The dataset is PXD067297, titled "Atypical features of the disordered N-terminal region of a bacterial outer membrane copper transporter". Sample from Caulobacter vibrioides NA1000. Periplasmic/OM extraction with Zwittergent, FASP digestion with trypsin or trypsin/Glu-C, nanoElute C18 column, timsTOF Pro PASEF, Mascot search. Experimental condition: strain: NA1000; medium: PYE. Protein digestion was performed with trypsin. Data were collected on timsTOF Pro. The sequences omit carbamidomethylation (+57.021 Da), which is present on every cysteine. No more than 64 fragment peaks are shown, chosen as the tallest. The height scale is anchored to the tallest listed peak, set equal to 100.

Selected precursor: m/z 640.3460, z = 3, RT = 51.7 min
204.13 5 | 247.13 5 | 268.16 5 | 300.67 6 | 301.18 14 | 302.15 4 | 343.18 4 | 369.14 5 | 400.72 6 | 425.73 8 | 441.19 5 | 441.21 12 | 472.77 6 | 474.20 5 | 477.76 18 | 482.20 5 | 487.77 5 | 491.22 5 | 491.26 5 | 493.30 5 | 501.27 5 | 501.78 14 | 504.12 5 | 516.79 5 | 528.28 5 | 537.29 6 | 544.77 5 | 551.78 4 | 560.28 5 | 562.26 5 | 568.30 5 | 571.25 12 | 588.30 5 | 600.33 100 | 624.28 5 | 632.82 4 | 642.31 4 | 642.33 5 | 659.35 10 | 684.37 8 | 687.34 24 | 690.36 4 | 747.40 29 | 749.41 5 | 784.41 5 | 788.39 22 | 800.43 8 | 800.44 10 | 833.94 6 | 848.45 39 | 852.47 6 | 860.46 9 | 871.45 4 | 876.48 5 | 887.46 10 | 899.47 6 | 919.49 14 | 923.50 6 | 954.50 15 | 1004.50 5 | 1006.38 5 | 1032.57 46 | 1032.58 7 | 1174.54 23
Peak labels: y2 204.13, y3 301.18, y6 600.33, y6^2 300.67, y7 747.40, y8 848.45, y9 919.49, y10 1032.57, y10^2 516.79, b8 788.39, b9 887.46, PSAAN internal 441.21
Proposed peptide: VTPSAANFVLATFPTTPGK
Est. probability: 0.90
Precursor mass error: -2.0 ppm | Backbone bonds with an ion: 8 of 18 | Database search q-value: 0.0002 | Protein: Histidinol-phosphate aminotransferase 1 (hisC1, Q9A671) | Location: 290-308 | Measured neutral mass: 1918.016 Da | Peptide ends: one end was not made by the enzyme | Residues whose order the peaks leave open: V1-F8, P14-T16, G18-K19